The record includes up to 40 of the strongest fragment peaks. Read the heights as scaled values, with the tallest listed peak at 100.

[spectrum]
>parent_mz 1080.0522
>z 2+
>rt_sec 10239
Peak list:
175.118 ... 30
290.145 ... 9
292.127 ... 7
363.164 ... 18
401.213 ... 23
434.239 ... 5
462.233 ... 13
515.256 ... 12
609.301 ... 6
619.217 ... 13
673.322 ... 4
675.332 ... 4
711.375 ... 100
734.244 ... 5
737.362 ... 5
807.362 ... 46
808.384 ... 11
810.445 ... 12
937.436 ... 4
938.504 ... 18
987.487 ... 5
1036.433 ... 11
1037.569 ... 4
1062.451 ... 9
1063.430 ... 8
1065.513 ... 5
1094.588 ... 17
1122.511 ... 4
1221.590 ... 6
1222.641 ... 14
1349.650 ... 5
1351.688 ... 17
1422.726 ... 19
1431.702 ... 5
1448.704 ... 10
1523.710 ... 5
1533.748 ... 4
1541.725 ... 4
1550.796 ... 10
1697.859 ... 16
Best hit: GAYAVFQAEQGVQVPVNPER
Assignment confidence: 0.90
Modifications: none
Precursor mass error: +4.2 ppm
Share of listed intensity explained: 75%
Backbone bonds with an ion: 15 of 19
Precursor neutral mass: 2158.090 Da
Order taken from the database: G1-Y3, P15-V16, P18-E19
Fragment assignments: 175.12 y1 +R, 401.21 y3 +PE, 515.26 y4 +N, 711.38 y6 +PV, 810.45 y7 +V, 938.50 y8 +Q, 1037.57 y9 +V, 1094.59 y10 +G, 1222.64 y11 +Q, 1351.69 y12 +E, 1422.73 y13 +A, 1550.80 y14 +Q, 1697.86 y15 +F, 292.13 b3 +GAY, 363.16 b4 +A, 462.23 b5 +V, 609.30 b6 +F, 737.36 b7 +Q, 808.38 b8 +A, 937.44 b9 +E, 1122.51 b11 +QG, 1221.59 b12 +V, 1349.65 b13 +Q, 1448.70 b14 +V, 1533.75 y14-NH3, 1431.70 b14-NH3, 434.24 a5

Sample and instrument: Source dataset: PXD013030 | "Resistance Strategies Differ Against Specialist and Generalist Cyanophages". The sample: organism: Synechococcus; treatment: cyanophage infection. Enzymatic digestion was performed using trypsin. These are HCD spectra acquired on Q Exactive.